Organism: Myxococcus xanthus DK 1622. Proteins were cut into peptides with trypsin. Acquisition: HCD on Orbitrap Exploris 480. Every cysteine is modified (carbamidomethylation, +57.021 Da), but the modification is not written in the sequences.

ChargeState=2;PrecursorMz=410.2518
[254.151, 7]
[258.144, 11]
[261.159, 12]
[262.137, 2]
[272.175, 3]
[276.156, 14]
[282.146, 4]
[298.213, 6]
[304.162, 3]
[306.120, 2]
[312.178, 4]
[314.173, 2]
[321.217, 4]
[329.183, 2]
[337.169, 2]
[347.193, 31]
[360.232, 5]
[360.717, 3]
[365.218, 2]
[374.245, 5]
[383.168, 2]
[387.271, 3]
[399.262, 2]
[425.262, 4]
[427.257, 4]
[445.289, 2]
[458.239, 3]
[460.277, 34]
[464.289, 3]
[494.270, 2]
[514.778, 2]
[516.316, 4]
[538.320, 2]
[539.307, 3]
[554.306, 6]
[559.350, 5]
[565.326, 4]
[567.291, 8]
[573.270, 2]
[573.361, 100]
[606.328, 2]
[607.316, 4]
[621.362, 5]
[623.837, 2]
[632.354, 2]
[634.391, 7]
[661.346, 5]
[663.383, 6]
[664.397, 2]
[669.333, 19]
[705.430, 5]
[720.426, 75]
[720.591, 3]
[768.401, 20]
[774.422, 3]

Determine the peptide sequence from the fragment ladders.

A precursor at m/z 410.2518 with charge 2+ means a neutral mass of 818.489 Da.

y ions in order from the C-terminus, measured from water plus a proton (19.018):
y2 276.156: +257.138 = a gap that fits E + K, or R + T (order open)
y3 347.193: +71.037 = A
y4 460.277: +113.084 = L/I
y5 573.361: +113.084 = L/I
y6 720.426: +147.065 = F
What is left from the last y ion to MH+: 99.07 = V

Putting the steps together: VFLLA(257.138 Da). This is not a full sequence. Mass does not tell L from I, so L stands for either.

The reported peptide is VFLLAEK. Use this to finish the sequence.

- EK: calculated 257.138, observed 257.138
The peptide's calculated mass is 818.490 Da.

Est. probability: 0.98
Identified fragments:
y2-H2O 258.14
internal FL 261.16
y2 276.16
internal LLA 298.21
internal LAE 314.17
y3-H2O 329.18
y3 347.19
b3 360.23
y6++ 360.72
internal FLL 374.25
internal LLAE 427.26
y4 460.28
y5 573.36
y6 720.43
Apparently also in the isolation window: TVLFVDEIHR, 3+, precursor 410.23. Ions: y2 312.18, y3 425.26, y4 554.31, y5 669.33, y6 768.40